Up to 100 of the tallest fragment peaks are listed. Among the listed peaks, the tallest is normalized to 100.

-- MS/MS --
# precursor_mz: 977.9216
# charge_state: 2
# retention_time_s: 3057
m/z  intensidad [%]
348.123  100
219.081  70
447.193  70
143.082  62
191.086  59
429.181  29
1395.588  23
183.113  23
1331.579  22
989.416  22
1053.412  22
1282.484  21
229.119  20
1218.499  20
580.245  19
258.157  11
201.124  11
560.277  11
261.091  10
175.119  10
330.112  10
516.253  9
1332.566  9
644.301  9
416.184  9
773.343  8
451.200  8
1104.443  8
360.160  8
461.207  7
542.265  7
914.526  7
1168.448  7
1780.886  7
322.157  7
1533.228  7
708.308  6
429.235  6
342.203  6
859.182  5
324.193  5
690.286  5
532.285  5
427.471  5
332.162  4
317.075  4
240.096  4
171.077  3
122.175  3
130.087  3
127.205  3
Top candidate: SMEVILNDSEEQEEM(ox)R [near certain]
Modified residues: oxidation on M15
Calculated monoisotopic mass: 1953.8296 Da
Precursor error: -0.5 ppm
From protein: Protein transport protein Sec16B (SEC16B, Q96JE7)
Protein positions: 310-325
Species: Homo sapiens
Measured neutral mass: 1953.829 Da
Ion assignments: y1 (175.119) | y2 (322.157) | y3 (451.200) | y4 (580.245) | y5 (708.308) | y8 (1053.412) | y9 (1168.448) | y10 (1282.484) | y11 (1395.588) | b2 (219.081) | b3 (348.123) | b4 (447.193) | b5 (560.277) | y2-CH4SO (258.157) | y5-CH4SO (644.301) | y5-H2O (690.286) | y6-CH4SO (773.343) | y8-CH4SO (989.416) | y9-CH4SO (1104.443) | y10-CH4SO (1218.499) | y11-CH4SO (1331.579) | b3-H2O (330.112) | b4-H2O (429.181) | b5-H2O (542.265) | a2 (191.086) | a5 (532.285) | EV-CO internal (201.124) | EV internal (229.119) | ME internal (261.091) | EVI-H2O internal (324.193) | EVI internal (342.203) | MEV internal (360.160)

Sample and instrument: The sample under study is from Homo sapiens. Frag. method: HCD.